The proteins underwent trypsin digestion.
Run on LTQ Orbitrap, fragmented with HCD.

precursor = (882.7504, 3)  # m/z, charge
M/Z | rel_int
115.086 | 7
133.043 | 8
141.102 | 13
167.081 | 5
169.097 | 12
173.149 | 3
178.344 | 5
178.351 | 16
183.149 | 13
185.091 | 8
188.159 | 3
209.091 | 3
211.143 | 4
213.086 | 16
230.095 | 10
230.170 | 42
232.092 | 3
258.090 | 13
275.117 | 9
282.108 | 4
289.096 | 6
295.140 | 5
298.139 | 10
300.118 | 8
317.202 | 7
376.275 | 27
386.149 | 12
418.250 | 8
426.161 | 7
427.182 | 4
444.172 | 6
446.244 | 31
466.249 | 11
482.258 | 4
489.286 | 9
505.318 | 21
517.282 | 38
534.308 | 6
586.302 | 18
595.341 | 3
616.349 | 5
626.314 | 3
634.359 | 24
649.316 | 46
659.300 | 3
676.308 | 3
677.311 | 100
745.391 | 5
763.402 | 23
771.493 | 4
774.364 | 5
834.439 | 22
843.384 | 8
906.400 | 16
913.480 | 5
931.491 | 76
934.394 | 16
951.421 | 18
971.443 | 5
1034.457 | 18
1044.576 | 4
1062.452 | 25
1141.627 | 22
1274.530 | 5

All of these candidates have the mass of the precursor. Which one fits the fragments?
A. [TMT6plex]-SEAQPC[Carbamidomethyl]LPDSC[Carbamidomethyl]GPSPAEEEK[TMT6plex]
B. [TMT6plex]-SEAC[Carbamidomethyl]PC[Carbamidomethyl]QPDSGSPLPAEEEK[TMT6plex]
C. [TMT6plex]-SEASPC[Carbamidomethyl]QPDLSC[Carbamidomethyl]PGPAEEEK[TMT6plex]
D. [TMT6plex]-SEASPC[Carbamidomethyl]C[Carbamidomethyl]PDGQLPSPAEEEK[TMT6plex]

Option B. Ion matches (b and y): 10 for A, 17 for B, 10 for C and 10 for D.

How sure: 99%
Fragment ions: y1 = 376.275; y2 = 505.318; y3 = 634.359; y4 = 763.402; y5 = 834.439; y6 = 931.491; y6++ = 466.249; y7 = 1044.576; y8 = 1141.627; b1 = 317.202; b2 = 446.244; b3 = 517.282; b4 = 677.311; b5 = 774.364; b6 = 934.394; b7 = 1062.452; b9 = 1274.530; y3-H2O = 616.349; y4-H2O = 745.391; y6-H2O = 913.480; b4-H2O = 659.300; a2 = 418.250; a3 = 489.286; a4 = 649.316; a6 = 906.400; a7 = 1034.457; PA-CO internal = 141.102; SP-H2O internal = 167.081; PA internal = 169.097; PL-CO internal = 183.149; SP internal = 185.091; PL internal = 211.143; PD internal = 213.086; C[Carbamidomethyl]P-CO internal = 230.095; SGS internal = 232.092; C[Carbamidomethyl]P internal = 258.090; PDS-H2O internal = 282.108; C[Carbamidomethyl]Q internal = 289.096; PAE internal = 298.139; PDS internal = 300.118; PC[Carbamidomethyl]Q internal = 386.149; PAEE internal = 427.182; PDSGS internal = 444.172; immonium C(cam) = 133.043; cleaved tag = 230.170